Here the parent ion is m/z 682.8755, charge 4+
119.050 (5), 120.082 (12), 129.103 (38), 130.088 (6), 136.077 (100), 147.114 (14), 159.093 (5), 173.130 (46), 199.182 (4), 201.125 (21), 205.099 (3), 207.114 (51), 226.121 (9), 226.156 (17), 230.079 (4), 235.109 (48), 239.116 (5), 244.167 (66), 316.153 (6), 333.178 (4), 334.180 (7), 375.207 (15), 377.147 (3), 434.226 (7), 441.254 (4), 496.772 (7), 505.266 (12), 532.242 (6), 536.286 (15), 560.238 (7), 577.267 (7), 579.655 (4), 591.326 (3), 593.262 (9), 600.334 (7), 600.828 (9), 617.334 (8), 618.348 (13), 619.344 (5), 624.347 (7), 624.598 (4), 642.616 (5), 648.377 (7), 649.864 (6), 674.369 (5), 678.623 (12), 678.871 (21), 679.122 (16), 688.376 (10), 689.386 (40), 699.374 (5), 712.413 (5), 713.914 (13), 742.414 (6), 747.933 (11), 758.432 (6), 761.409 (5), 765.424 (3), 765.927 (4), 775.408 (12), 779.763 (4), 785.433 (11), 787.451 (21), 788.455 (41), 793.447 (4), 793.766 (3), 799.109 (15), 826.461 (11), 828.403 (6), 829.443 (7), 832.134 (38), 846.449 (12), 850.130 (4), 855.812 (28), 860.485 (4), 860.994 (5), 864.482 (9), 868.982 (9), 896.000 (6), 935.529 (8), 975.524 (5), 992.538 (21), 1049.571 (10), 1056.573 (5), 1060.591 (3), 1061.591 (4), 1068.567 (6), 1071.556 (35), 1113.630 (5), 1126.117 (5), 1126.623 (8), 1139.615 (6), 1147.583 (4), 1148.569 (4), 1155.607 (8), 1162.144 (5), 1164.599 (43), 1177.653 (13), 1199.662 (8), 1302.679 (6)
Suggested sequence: YAVIRFNQYFKVKPQASALEMPK - 0.99
Formula: C128H198N32O32S | Calculated monoisotopic mass: 2727.4571 Da | Precursor error: +5.8 ppm | Matched intensity: 63% | Cleavages seen: 19 of 22 | From protein: Ethanolamine kinase 2 (ETNK2, Q9NVF9) | Residues: 364-386 | Species: Homo sapiens | Order not fixed by the main ion series: R5-N7, P14-Q15
Fragment matches: 120.082 (imm(F)); 129.103 (y1-H2O); 130.088 (y1-NH3); 136.077 (imm(Y)); 147.114 (y1); 207.114 (a2); 226.121 (int(PQ)); 226.156 (y2-H2O); 235.109 (b2); 244.167 (y2); 334.180 (b3); 375.207 (y3); 496.772 (b8^2+); 536.286 (y10^2+); 579.655 (y15^3+); 591.326 (y11-H2O^2+); 600.334 (y11^2+); 617.334 (y5); 624.347 (y21^4+); 624.598 (y21^4+ isotope); 649.864 (y12^2+); 678.623 (precursor-NH3^4+); 678.871 (precursor-NH3^4+ isotope); 679.122 (precursor-NH3^4+ 2nd isotope); 688.376 (y6); 713.914 (y13^2+); 742.414 (b19^3+); 761.409 (y19^3+); 765.424 (b12^2+); 765.927 (b12^2+ isotope); 775.408 (y7); 785.433 (b20^3+); 787.451 (y14^2+); 799.109 (y20^3+); 832.134 (y21^3+); 846.449 (y8); 855.812 (y22^3+); 864.482 (b7); 868.982 (y15^2+); 975.524 (b8-NH3); 992.538 (b8); 1056.573 (b18^2+); 1071.556 (y10); 1155.607 (b9); 1177.653 (b20^2+); 1199.662 (y11); 1302.679 (b10)

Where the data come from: This sample is of Homo sapiens origin. The peptides result from digestion with trypsin. The fragments were produced by HCD.